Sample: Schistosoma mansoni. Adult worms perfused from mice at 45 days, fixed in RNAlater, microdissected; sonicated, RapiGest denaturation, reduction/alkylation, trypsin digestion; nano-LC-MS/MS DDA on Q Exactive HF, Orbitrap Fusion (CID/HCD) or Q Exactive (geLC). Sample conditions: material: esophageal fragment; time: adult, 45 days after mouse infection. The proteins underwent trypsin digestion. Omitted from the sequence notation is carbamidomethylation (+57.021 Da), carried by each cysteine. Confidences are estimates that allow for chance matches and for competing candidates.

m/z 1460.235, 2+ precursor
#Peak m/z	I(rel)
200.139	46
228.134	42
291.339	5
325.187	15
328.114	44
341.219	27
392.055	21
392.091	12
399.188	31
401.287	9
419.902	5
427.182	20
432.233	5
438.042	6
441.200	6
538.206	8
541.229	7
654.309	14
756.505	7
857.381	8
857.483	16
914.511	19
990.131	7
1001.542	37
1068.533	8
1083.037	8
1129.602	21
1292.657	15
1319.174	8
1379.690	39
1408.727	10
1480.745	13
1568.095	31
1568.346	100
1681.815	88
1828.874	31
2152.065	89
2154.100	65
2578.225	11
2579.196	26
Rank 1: NILPDDVPNLFSNTSYQSGPEMVILR
Assignment confidence: strong
Mods: none
Elemental formula: C129H203N33O42S
Bonds covered: 12 of 25
Protein: dihydropyrimidinase (A0A3Q0KI64)
Precursor neutral mass: 2918.455 Da
Peak annotations: {"y3": 401.287, "y7": 857.483, "y8": 914.511, "y9": 1001.542, "y10": 1129.602, "y11": 1292.657, "y12": 1379.690, "y13": 1480.745, "y15": 1681.815, "y16": 1828.874, "b2": 228.134, "b3": 341.219, "y19-NH3²⁺": 1068.533, "a2": 200.139, "internal-PNL": 325.187, "internal-PDD": 328.114, "internal-PDDV": 427.182, "internal-LPDD": 441.200}